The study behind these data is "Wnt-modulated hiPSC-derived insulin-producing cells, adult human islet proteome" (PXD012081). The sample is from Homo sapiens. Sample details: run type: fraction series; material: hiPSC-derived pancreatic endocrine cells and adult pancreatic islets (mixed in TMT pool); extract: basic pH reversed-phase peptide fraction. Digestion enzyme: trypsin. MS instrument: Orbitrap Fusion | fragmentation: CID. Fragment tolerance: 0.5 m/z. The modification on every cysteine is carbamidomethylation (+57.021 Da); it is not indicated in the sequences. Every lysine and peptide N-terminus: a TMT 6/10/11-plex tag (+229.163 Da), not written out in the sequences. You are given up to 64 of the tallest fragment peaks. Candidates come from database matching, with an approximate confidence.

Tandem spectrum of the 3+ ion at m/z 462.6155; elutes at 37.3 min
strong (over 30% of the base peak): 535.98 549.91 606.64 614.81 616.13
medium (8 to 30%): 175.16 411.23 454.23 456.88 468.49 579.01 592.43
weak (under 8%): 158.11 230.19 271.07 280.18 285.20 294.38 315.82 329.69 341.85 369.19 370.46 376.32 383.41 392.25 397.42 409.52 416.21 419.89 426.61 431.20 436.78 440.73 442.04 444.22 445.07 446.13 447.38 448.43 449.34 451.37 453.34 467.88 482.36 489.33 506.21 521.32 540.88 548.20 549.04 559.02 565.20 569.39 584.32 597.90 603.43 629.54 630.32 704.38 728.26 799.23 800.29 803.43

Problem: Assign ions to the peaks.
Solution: 175.16 is y(1) +R, 451.37 is y(3) +YI, 565.20 is y(4) +N, 728.26 is y(5) +Y, 411.23 is b(3)^2 +KAY, 468.49 is b(4)^2 +N, 549.91 is b(5)^2 +Y, 606.64 is b(6)^2 +I, 456.88 is p-H2O^3

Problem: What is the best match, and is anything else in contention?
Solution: KAYNYIR [almost certain]

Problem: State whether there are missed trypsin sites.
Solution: 1; cleavage was missed after K1.

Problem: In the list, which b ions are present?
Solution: b3, b4, b5 and b6.